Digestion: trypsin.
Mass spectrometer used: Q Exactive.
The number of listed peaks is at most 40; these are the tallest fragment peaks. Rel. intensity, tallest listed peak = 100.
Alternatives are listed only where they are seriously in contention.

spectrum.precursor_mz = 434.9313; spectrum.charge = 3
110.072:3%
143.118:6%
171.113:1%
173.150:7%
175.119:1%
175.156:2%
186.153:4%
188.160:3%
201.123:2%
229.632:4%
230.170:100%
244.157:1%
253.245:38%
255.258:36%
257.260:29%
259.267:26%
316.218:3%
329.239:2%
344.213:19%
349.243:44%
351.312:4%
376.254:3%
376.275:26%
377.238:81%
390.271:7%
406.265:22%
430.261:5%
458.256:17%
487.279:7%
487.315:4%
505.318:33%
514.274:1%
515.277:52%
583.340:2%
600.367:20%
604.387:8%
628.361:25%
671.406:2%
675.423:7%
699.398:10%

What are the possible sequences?
(tmt)-NNGLAVEK(tmt) (99%)

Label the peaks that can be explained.
tag ion (230.170), y2-18^2 (244.157), a1 (316.218), b1 (344.213), y1 (376.275), a2 (430.261), b2 (458.256), a3 (487.279), y2 (505.318), b3 (515.277), a4 (600.367), y3 (604.387), b4 (628.361), a5 (671.406), y4 (675.423), b5 (699.398)

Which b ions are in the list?
b1, b2, b3, b4 and b5.

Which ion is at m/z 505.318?
Assignment for m/z 505.318: y2, i.e. the last 2 residues (EK), charge 1+.

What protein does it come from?
DNA/RNA-binding protein Alba-like domain-containing protein (KIW84_077050, A0A9D5A237, Pisum sativum), residues 69 to 76; the same sequence is also encoded elsewhere (other genes: 1).